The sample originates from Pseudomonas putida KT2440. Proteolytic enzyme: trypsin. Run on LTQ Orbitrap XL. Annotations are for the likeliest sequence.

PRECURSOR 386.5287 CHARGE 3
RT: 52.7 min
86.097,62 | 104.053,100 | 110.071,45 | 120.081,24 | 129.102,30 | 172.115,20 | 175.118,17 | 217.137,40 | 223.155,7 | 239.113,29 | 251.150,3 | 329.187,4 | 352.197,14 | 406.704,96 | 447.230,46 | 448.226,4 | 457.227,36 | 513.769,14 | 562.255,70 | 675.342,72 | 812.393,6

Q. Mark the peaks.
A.
* 104.05 = immonium M
* 406.70 = y7++
* 675.34 = y6+
* 562.26 = y5+
* 86.10 = immonium L/I
* 447.23 = y4+
* 110.07 = immonium H
* 217.14 = a2+
* 457.23 = y8++
* 239.11 = int TH
* 175.12 = y1+
* 352.20 = int LTH
* 513.77 = y9++
* 223.16 = int HL-CO
* 812.39 = y7+
* 448.23 = y8-H2O++
* 251.15 = int HL

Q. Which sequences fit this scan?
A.
- MLTHLDSQGR: 99%

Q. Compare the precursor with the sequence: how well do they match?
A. The error is -1.4 ppm, given a calculated m/z of 386.5292.

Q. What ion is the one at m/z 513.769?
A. Assignment for m/z 513.769: y9++, i.e. the last 9 residues (LTHLDSQGR), charge 2+.

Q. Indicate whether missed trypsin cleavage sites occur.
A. Zero.

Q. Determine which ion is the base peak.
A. m/z 104.053 is due to immonium M, that is, the immonium ion of methionine.